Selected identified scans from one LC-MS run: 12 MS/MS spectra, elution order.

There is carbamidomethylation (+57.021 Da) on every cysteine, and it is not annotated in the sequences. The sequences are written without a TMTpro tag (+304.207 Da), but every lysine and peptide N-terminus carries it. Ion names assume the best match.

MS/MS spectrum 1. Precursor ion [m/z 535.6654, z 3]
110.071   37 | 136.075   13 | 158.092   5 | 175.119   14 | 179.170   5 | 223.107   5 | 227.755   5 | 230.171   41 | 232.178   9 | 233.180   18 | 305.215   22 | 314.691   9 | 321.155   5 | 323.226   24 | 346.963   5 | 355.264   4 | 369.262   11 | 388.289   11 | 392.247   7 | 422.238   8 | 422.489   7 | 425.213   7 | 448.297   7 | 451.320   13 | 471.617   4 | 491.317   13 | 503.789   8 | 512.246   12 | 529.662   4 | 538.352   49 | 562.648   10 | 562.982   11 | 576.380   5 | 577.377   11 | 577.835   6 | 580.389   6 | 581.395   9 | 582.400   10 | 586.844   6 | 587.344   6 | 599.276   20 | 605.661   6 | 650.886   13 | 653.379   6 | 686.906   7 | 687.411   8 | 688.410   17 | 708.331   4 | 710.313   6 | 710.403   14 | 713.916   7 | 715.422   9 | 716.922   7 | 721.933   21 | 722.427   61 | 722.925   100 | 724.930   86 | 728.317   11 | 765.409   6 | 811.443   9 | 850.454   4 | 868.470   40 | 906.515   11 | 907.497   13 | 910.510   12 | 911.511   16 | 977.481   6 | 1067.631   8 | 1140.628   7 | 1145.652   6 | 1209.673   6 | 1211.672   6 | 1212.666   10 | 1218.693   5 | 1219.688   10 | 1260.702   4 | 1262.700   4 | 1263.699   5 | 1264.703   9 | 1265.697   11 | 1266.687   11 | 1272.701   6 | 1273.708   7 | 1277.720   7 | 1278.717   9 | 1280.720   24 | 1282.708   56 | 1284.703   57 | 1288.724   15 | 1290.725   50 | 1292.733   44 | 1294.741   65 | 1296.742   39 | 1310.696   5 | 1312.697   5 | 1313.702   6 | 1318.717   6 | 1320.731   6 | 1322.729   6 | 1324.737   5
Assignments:
  451.32 y1 +K
  538.35 y2 +S
  653.38 y3 +D
  710.40 y4 +G
  811.44 y5 +T
  868.47 y6 +G
  369.26 b1 2+ +K
  448.30 b3 2+ +GT
  1067.63 b5 +GD
  577.84 b6 2+ +S
  850.45 y6-H2O
  529.66 precursor-H2O 3+
  305.22 tag ion
Putative IDs:
  KGTGDSK | 90%

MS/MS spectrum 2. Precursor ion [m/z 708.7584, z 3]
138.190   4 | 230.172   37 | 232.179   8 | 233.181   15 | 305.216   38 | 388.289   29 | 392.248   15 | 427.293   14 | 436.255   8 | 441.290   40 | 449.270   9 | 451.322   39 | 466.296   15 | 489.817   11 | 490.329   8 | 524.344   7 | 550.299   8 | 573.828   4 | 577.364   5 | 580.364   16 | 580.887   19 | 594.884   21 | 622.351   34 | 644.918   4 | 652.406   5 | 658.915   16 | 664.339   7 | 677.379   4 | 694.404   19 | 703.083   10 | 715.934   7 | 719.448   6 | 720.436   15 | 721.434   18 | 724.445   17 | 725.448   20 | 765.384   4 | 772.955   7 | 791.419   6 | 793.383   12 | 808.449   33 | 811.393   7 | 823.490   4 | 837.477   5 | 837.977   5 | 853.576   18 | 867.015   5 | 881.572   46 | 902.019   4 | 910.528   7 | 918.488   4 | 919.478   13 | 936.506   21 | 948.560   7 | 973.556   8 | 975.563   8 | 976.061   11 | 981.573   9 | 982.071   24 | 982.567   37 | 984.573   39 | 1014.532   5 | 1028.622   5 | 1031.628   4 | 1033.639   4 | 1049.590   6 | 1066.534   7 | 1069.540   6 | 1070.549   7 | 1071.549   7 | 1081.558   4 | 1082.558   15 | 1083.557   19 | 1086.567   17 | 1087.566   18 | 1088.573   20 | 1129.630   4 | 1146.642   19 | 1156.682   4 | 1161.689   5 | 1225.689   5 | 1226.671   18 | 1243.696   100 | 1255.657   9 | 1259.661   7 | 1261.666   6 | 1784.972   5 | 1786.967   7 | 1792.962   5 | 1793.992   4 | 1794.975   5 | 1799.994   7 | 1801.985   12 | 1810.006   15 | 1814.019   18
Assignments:
  451.32 y1 +K
  580.36 y2 +E
  694.40 y3 +N
  808.45 y4 +N
  936.51 y5 +Q
  1049.59 y6 +L
  1146.64 y7 +P
  573.83 y7 2+
  1243.70 y8 +P
  622.35 y8 2+
  867.02 y10 2+ +GK
  392.25 b1 +S
  449.27 b2 +G
  881.57 b3 +K
  441.29 b3 2+
  489.82 b4 2+ +P
  594.88 b6 2+ +PL
  658.92 b7 2+ +Q
  715.93 b8 2+ +N
  772.96 b9 2+ +N
  837.48 b10 2+ +E
  677.38 y3-NH3
  791.42 y4-NH3
  918.49 y5-H2O
  919.48 y5-NH3
  1129.63 y7-NH3
  1225.69 y8-H2O
  1226.67 y8-NH3
  853.58 a3
  703.08 precursor-NH3 3+
  436.26 internal-PPLQ
  490.33 internal-GK
  550.30 internal-PPLQN
  664.34 internal-PPLQNN
  305.22 tag ion
  837.98 b10 2+ isotope
Putative IDs:
  SGKPPLQNNEK | 99%

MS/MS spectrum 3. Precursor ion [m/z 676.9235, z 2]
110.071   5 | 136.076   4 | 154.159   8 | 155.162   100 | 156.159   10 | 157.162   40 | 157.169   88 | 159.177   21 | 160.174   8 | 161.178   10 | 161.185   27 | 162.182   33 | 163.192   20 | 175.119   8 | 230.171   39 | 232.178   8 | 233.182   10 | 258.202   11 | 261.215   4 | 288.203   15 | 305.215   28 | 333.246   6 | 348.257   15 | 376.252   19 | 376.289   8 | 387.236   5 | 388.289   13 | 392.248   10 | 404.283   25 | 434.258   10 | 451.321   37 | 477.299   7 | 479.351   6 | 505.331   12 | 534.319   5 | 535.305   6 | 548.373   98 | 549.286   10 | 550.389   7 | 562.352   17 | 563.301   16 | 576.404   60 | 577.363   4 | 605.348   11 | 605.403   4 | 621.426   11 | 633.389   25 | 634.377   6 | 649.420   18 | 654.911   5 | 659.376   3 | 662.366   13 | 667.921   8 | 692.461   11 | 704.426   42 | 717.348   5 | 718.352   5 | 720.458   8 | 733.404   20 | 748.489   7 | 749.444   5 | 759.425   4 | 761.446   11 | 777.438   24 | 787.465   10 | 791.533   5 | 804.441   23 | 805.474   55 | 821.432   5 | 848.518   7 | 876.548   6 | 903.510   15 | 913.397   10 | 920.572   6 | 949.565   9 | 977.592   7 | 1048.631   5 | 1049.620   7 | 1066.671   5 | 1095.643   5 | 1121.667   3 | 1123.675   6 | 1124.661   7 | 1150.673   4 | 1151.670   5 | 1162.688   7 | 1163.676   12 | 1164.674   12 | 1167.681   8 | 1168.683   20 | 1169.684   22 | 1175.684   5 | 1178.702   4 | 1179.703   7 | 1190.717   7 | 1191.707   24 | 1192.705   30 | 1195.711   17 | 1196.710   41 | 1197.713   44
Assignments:
  451.32 y1 +K
  548.37 y2 +P
  649.42 y3 +T
  748.49 y4 +V
  949.57 y6 +NS
  404.28 b1 +V
  704.43 b4 +NSV
  805.47 b5 +T
  787.47 b5-H2O
  376.29 a1
  577.36 a3
  667.92 precursor-H2O 2+
  305.22 tag ion
Putative IDs:
  VNSVTPK | 95%

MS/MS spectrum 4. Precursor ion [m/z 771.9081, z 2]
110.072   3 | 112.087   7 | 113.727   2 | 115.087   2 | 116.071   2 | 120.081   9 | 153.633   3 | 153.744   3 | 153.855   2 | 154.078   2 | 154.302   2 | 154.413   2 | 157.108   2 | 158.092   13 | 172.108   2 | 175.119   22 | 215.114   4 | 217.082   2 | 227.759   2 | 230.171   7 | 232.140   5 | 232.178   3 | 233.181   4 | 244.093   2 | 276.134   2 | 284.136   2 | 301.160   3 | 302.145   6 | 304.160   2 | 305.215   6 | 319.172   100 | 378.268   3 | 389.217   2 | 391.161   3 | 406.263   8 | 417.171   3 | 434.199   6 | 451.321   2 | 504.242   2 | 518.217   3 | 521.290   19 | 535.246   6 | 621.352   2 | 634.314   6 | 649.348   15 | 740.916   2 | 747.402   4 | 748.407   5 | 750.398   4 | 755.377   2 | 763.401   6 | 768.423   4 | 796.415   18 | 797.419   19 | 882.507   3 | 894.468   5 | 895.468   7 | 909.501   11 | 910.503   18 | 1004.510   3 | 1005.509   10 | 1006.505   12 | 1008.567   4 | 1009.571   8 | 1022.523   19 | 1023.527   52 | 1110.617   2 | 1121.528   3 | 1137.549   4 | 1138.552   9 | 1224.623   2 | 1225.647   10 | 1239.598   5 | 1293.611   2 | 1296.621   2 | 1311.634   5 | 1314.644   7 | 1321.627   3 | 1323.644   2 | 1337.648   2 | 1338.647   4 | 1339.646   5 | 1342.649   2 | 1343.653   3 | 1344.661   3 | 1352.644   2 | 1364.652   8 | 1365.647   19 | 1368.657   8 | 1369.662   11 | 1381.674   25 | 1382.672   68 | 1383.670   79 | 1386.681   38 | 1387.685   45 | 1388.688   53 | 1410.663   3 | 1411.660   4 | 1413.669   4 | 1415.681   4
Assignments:
  175.12 y1 +R
  232.14 y2 +G
  319.17 y3 +S
  434.20 y4 +D
  535.25 y5 +T
  634.31 y6 +V
  747.40 y7 +L
  894.47 y8 +F
  1022.52 y9 +Q
  1137.55 y10 +D
  406.26 b1 +T
  521.29 b2 +D
  649.35 b3 +Q
  796.42 b4 +F
  909.50 b5 +L
  1008.57 b6 +V
  157.11 y1-H2O
  158.09 y1-NH3
  215.11 y2-NH3
  301.16 y3-H2O
  302.15 y3-NH3
  417.17 y4-NH3
  518.22 y5-NH3
  1004.51 y9-H2O
  1005.51 y9-NH3
  378.27 a1
  621.35 a3
  768.42 a4
  763.40 precursor-NH3 2+
  389.22 internal-QFL
  391.16 internal-DQF
  504.24 internal-DQFL
  112.09 imm. R-NH3
  120.08 imm. F
  305.22 tag ion
  1006.51 y9-NH3 isotope
Putative IDs:
  TDQFLVTDSGR | 99%

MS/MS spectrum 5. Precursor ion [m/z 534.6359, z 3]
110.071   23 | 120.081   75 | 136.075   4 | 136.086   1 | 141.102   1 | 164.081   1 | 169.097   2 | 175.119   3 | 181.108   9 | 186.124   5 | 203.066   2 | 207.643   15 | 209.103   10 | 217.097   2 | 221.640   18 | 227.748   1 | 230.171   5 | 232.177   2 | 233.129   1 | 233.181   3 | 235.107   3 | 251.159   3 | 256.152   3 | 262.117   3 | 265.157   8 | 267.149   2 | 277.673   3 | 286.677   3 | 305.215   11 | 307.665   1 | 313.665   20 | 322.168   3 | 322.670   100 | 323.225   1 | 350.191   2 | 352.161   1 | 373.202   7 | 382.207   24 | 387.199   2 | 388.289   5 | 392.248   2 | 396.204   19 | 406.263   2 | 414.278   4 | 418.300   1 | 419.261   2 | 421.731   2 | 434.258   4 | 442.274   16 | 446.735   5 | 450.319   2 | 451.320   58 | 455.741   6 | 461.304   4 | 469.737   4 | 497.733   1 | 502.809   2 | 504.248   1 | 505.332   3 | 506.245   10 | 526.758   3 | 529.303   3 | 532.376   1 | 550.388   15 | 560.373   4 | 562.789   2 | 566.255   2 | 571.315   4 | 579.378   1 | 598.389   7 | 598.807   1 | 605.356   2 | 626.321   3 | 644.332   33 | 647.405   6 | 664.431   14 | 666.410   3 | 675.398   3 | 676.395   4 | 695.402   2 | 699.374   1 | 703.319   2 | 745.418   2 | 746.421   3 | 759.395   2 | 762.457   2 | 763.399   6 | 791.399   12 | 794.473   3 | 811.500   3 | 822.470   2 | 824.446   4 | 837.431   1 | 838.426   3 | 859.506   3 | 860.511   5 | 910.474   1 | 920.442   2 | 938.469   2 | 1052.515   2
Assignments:
  451.32 y1 +K
  550.39 y2 +V
  664.43 y3 +N
  811.50 y4 +F
  442.27 b1 +H
  221.64 b1 2+
  529.30 b2 +S
  265.16 b2 2+
  644.33 b3 +D
  322.67 b3 2+
  791.40 b4 +F
  396.20 b4 2+
  938.47 b5 +F
  469.74 b5 2+
  1052.52 b6 +N
  526.76 b6 2+
  532.38 y2-H2O
  647.41 y3-NH3
  794.47 y4-NH3
  256.15 b2-H2O 2+
  626.32 b3-H2O
  313.67 b3-H2O 2+
  387.20 b4-H2O 2+
  414.28 a1
  910.47 a5
  203.07 internal-SD
  262.12 internal-FN
  110.07 imm. H
  120.08 imm. F
  305.22 tag ion
Putative IDs:
  HSDFFNVK | 99%

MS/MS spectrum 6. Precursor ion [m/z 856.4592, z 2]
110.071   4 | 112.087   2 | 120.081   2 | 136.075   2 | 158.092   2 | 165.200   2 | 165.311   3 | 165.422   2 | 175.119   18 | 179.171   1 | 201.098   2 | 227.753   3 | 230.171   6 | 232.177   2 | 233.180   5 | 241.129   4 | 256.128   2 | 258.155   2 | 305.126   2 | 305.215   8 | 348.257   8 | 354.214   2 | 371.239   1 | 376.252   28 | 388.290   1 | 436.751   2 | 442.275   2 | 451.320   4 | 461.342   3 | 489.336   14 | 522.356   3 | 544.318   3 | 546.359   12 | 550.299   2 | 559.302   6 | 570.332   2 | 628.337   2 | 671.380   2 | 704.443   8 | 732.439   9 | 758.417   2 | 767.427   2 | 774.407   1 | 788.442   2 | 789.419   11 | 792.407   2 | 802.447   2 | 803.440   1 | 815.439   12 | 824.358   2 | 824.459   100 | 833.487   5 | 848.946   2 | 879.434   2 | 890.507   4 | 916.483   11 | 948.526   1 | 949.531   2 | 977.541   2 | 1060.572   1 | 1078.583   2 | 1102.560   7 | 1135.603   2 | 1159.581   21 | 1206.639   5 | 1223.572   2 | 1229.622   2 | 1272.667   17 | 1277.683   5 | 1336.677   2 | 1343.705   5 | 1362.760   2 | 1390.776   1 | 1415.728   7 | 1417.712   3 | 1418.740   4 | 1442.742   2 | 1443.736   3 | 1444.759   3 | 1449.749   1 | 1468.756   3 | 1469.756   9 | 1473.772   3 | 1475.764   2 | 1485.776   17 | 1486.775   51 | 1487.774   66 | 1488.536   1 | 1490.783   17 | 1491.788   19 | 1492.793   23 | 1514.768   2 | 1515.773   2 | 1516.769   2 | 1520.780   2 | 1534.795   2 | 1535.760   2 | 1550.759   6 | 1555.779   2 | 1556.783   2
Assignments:
  175.12 y1 +R
  879.43 y9
  1223.57 y12 +GWT
  1336.68 y13 +L
  376.25 b1 +A
  489.34 b2 +L
  546.36 b3 +G
  732.44 b4 +W
  833.49 b5 +T
  890.51 b6 +G
  977.54 b7 +S
  1078.58 b8 +T
  1135.60 b9 +G
  1206.64 b10 +A
  1277.68 b11 +A
  1390.78 b12 +L
  158.09 y1-NH3
  258.16 y2-CH4SO
  305.13 y2-NH3
  371.24 y3-CH4SO
  442.28 y4-CH4SO
  671.38 y7-CH4SO
  758.42 y8-CH4SO
  815.44 y9-CH4SO
  916.48 y10-CH4SO
  1102.56 y11-CH4SO
  1159.58 y12-CH4SO
  1272.67 y13-CH4SO
  1060.57 b8-H2O
  348.26 a1
  461.34 a2
  704.44 a4
  824.46 precursor-CH4SO 2+
  112.09 imm. R-NH3
  305.22 tag ion
Putative IDs:
  ALGWTGSTGAALM[+15.9949]R | 99%

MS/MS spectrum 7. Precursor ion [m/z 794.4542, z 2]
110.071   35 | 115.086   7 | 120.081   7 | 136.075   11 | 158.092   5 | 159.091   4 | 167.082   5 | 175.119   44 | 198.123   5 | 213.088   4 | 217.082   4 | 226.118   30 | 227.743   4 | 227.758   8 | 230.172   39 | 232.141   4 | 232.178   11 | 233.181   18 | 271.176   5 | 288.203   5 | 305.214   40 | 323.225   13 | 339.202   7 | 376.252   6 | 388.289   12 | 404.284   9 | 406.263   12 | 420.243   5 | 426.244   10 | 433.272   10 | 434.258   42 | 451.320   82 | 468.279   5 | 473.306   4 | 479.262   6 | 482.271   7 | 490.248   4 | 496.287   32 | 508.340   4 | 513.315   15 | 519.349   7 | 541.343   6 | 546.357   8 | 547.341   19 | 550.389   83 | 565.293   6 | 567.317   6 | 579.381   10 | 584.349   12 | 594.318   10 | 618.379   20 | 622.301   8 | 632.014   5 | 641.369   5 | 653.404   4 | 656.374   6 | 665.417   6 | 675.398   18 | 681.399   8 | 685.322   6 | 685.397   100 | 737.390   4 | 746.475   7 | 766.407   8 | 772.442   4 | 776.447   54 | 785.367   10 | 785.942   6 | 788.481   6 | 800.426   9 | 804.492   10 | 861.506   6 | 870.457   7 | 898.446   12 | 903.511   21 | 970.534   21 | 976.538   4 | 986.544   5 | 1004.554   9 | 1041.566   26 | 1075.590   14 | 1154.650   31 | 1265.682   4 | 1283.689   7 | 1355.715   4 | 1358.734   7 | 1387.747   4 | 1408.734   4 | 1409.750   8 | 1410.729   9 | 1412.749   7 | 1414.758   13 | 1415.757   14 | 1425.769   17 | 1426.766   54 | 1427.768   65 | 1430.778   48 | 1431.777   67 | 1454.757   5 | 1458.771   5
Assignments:
  175.12 y1 +R
  288.20 y2 +I
  513.32 y4 +PQ
  584.35 y5 +A
  685.40 y6 +T
  800.43 y7 +D
  970.53 y9 +GL
  1041.57 y10 +A
  1154.65 y11 +I
  434.26 b1 +E
  547.34 b2 +I
  618.38 b3 +A
  675.40 b4 +G
  788.48 b5 +L
  903.51 b6 +D
  1004.55 b7 +T
  1075.59 b8 +A
  158.09 y1-NH3
  271.18 y2-NH3
  496.29 y4-NH3
  567.32 y5-NH3
  986.54 b7-H2O
  1283.69 b10-NH3
  406.26 a1
  519.35 a2
  785.94 precursor-NH3 2+
  339.20 internal-PQI
  305.21 tag ion
Putative IDs:
  EIAGLDTAPQIR | 99%

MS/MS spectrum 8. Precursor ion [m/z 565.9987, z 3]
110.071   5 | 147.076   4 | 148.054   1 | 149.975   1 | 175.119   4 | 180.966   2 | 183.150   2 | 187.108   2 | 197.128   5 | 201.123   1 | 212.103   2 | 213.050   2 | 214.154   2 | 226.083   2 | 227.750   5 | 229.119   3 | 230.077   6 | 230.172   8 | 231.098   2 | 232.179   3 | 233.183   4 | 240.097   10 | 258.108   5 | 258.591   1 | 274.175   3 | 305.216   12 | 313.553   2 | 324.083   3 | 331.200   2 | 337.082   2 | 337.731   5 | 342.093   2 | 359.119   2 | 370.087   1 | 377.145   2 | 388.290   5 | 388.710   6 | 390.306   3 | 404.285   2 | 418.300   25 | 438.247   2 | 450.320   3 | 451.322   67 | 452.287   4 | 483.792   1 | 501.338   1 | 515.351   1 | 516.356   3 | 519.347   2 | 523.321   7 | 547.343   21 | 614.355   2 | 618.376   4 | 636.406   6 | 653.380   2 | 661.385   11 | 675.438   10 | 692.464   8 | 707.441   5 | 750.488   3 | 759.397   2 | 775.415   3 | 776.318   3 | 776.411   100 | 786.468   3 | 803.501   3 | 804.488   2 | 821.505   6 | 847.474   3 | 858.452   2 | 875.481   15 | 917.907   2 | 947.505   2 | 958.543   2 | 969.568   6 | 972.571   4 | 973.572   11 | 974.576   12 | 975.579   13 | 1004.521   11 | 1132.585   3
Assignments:
  451.32 y1 +K
  692.46 y3 +QL
  821.51 y4 +E
  418.30 b1 +L
  547.34 b2 +E
  661.39 b3 +N
  776.41 b4 +D
  875.48 b5 +V
  1004.52 b6 +E
  1132.59 b7 +Q
  675.44 y3-NH3
  803.50 y4-H2O
  804.49 y4-NH3
  858.45 b5-NH3
  390.31 a1
  519.35 a2
  201.12 internal-VE-CO
  229.12 internal-VE
  230.08 internal-ND
  240.10 internal-EQ-H2O
  258.11 internal-EQ
  359.12 internal-END
  305.22 tag ion
Putative IDs:
  LENDVEQLK | 99%

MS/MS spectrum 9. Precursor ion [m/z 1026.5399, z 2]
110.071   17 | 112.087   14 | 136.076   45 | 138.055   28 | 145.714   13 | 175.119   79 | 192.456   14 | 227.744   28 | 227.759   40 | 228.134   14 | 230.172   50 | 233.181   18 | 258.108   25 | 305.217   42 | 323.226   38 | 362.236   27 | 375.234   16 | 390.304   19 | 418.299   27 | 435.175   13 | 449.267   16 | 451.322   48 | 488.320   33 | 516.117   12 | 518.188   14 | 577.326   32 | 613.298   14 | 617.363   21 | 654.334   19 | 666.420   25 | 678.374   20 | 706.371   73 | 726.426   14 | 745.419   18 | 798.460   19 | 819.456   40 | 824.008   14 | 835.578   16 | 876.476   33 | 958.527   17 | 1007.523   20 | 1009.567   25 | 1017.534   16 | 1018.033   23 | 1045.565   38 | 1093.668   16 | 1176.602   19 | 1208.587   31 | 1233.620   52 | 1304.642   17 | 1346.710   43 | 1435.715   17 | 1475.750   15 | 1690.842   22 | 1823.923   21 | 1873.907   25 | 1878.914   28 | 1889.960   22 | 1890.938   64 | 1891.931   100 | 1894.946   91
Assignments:
  175.12 y1 +R
  375.23 y3 +SL
  488.32 y4 +L
  617.36 y5 +E
  745.42 y6 +Q
  958.53 y8 +NV
  1045.57 y9 +S
  1176.60 y10 +M
  1233.62 y11 +G
  1346.71 y12 +L
  1475.75 y13 +E
  1690.84 y15 +SQ
  362.24 b1 +G
  449.27 b2 +S
  577.33 b3 +Q
  706.37 b4 +E
  819.46 b5 +L
  876.48 b6 +G
  1007.52 b7 +M
  1208.59 b9 +SN
  1435.72 b11 +VQ
  678.37 a4
  1017.53 precursor-H2O 2+
  1018.03 precursor-NH3 2+
  112.09 imm. R-NH3
  305.22 tag ion
Putative IDs:
  GSQELGMSNVQELSLR | 99%

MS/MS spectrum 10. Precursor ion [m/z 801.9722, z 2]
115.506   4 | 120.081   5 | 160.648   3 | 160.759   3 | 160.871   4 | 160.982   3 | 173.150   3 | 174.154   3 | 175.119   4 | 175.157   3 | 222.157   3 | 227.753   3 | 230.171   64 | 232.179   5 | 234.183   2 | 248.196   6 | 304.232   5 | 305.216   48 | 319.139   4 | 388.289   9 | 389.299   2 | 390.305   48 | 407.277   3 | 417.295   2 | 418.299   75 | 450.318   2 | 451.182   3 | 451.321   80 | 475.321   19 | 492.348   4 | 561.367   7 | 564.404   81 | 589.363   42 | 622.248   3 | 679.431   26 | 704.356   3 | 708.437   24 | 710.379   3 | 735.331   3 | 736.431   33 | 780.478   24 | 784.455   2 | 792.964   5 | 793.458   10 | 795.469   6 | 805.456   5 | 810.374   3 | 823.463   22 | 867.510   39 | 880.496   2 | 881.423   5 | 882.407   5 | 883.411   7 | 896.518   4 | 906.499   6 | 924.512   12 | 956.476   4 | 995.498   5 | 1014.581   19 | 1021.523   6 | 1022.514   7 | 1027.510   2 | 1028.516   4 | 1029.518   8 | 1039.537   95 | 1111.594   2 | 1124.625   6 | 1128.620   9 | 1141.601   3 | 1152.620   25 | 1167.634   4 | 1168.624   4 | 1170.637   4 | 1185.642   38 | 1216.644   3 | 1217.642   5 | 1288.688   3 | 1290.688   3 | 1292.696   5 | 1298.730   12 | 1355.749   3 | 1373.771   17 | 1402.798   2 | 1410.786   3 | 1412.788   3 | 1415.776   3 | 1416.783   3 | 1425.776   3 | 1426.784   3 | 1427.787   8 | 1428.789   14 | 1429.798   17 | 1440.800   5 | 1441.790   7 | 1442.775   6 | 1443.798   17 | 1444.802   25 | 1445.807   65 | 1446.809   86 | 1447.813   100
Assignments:
  451.32 y1 +K
  564.40 y2 +I
  679.43 y3 +D
  780.48 y4 +T
  867.51 y5 +S
  1014.58 y6 +F
  1128.62 y7 +N
  1185.64 y8 +G
  418.30 b1 +I
  475.32 b2 +G
  589.36 b3 +N
  736.43 b4 +F
  823.46 b5 +S
  924.51 b6 +T
  1039.54 b7 +D
  1152.62 b8 +I
  1111.59 y7-NH3
  1167.63 y8-H2O
  1168.62 y8-NH3
  805.46 b5-H2O
  906.50 b6-H2O
  1021.52 b7-H2O
  1022.51 b7-NH3
  390.31 a1
  561.37 a3
  708.44 a4
  795.47 a5
  896.52 a6
  1124.63 a8
  792.96 precursor-H2O 2+
  793.46 precursor-NH3 2+
  319.14 internal-GNF
  451.18 internal-FSTD
  120.08 imm. F
  305.22 tag ion
Putative IDs:
  IGNFSTDIK | 99%

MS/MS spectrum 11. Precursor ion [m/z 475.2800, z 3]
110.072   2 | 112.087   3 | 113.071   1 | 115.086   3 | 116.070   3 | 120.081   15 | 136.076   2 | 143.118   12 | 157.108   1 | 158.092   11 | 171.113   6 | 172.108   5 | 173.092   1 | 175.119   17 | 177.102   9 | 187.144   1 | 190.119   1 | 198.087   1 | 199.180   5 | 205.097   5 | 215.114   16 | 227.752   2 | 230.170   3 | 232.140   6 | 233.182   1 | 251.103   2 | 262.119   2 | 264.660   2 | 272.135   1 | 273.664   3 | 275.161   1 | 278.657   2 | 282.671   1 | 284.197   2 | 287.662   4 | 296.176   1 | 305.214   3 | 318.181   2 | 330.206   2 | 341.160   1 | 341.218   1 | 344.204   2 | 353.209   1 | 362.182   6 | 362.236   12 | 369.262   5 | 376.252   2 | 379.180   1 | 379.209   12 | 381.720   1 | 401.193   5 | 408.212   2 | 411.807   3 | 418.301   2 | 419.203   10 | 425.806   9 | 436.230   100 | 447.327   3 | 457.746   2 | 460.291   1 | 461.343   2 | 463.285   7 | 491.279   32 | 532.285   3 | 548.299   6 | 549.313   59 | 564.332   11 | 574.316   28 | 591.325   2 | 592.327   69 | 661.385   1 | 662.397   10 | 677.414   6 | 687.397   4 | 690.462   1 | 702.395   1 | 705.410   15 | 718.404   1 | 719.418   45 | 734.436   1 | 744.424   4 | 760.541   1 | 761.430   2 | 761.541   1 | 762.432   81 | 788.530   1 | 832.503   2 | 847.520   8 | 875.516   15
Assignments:
  175.12 y1 +R
  232.14 y2 +G
  379.21 y3 +F
  436.23 y4 +G
  549.31 y5 +I
  275.16 y5 2+
  662.40 y6 +L
  719.42 y7 +G
  832.50 y8 +L
  362.24 b1 +G
  491.28 b2 +E
  592.33 b3 +T
  705.41 b4 +L
  762.43 b5 +G
  875.52 b6 +L
  157.11 y1-H2O
  158.09 y1-NH3
  215.11 y2-NH3
  362.18 y3-NH3
  419.20 y4-NH3
  532.29 y5-NH3
  702.40 y7-NH3
  574.32 b3-H2O
  687.40 b4-H2O
  744.42 b5-H2O
  463.29 a2
  564.33 a3
  677.41 a4
  734.44 a5
  847.52 a6
  143.12 internal-LG-CO
  171.11 internal-LG
  177.10 internal-GF-CO
  205.10 internal-GF
  262.12 internal-GFG
  284.20 internal-LGL
  318.18 internal-IGF
  341.22 internal-GLIG
  112.09 imm. R-NH3
  120.08 imm. F
  305.21 tag ion
Putative IDs:
  GETLGLIGFGR | 99%

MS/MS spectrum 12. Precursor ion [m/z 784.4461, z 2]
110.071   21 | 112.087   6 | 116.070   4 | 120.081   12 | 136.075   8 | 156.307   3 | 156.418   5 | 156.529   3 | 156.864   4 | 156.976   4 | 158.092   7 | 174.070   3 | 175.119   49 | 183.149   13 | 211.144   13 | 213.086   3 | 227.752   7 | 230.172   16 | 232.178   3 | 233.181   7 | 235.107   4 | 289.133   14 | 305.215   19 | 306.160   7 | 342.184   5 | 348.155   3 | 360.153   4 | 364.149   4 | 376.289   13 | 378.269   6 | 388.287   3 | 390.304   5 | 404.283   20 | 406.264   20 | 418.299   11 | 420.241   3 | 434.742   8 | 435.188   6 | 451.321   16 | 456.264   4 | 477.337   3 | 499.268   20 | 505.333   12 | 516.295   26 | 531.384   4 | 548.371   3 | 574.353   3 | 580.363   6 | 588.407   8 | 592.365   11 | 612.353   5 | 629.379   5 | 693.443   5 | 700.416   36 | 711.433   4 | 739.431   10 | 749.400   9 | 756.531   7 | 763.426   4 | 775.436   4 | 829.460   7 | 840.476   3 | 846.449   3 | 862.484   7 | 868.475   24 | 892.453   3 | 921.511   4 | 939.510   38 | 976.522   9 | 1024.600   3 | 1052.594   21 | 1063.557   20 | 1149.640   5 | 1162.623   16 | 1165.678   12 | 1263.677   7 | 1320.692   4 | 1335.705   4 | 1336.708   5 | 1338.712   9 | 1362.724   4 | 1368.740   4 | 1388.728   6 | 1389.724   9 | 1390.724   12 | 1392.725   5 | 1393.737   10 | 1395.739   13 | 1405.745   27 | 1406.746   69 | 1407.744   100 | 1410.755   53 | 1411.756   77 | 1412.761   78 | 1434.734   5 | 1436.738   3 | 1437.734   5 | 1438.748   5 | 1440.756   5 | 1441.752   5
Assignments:
  175.12 y1 +R
  306.16 y2 +M
  516.30 y4 +PI
  629.38 y5 +L
  700.42 y6 +A
  829.46 y7 +E
  976.52 y8 +F
  1063.56 y9 +S
  1162.62 y10 +V
  406.26 b1 +T
  505.33 b2 +V
  592.37 b3 +S
  739.43 b4 +F
  868.48 b5 +E
  939.51 b6 +A
  1052.59 b7 +L
  1149.64 b8 +P
  158.09 y1-NH3
  289.13 y2-NH3
  499.27 y4-NH3
  612.35 y5-NH3
  574.35 b3-H2O
  921.51 b6-H2O
  378.27 a1
  477.34 a2
  711.43 a4
  840.48 a5
  1024.60 a7
  775.44 precursor-H2O 2+
  342.18 internal-PIM
  348.16 internal-FEA
  364.15 internal-SFE
  435.19 internal-SFEA
  112.09 imm. R-NH3
  120.08 imm. F
  305.22 tag ion
Putative IDs:
  TVSFEALPIMR | 99%

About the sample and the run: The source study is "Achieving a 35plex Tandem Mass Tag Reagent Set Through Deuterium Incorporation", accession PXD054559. Species sampled: Homo sapiens. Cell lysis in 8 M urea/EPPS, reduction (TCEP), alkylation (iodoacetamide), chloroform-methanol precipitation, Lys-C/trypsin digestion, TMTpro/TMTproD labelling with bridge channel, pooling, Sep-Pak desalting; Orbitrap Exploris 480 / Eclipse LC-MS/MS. Conditions of this sample: material: cells. Enzymatic digestion was performed using trypsin. The fragmentation method was HCD.